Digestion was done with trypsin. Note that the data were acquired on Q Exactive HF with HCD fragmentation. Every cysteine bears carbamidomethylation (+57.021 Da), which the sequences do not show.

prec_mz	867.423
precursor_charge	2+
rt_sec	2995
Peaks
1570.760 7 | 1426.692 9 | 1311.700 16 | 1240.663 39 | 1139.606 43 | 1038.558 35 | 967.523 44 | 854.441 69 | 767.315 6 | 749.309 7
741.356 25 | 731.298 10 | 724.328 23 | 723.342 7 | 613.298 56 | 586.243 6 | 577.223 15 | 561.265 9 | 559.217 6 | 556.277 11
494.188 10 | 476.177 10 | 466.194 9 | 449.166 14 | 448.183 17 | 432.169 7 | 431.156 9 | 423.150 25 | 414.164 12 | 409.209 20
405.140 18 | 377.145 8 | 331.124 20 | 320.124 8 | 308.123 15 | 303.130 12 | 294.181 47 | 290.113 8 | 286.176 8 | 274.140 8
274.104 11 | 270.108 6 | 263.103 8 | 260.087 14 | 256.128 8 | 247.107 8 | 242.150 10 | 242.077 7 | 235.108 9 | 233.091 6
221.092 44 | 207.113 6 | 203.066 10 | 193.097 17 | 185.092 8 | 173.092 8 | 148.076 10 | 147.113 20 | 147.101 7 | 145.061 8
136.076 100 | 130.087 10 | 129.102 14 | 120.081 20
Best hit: no reliable match
Observed mass: 1732.831 Da